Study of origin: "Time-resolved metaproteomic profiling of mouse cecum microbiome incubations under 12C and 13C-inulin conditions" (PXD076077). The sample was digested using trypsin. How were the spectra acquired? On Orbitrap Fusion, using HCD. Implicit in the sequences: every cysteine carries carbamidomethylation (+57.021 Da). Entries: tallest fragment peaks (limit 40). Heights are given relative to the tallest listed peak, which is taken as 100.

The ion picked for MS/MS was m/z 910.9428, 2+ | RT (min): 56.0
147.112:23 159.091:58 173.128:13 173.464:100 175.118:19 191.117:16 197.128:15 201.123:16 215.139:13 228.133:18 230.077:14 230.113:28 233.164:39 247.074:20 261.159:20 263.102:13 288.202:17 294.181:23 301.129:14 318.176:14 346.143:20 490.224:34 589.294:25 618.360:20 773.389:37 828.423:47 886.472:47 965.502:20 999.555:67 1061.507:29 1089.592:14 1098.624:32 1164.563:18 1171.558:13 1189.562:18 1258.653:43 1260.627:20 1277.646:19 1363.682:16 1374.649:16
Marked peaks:
147.112 → y1+ +K
318.176 → y3+ +GN
490.224 → y5+ +GD
589.294 → y6+ +V
1061.507 → y10+
1189.562 → y11+ +Q
1374.649 → y13+ +NA
261.159 → b2+ +FI
1171.558 → y11-H2O+
233.164 → a2+
230.077 → int. GDG
159.091 → imm W
Suggested sequence: FIWNAQTEEIVGDGNK, probability 0.99
Modifications: none; Molecular formula: C81H121N21O27; Intensity explained: 29%; Order not fixed by the main ion series: F1-I2, N4-A5, T7-I10, G12-D13, G14-N15
Probable second peptide in the scan: FDDNACVLLNNAGELR (2+), giving y1+ 175.118, b2+ 263.102, y2+ 288.202, y7+ 773.389, y8+ 886.472, y9+ 999.555, y10+ 1098.624, y11+ 1258.653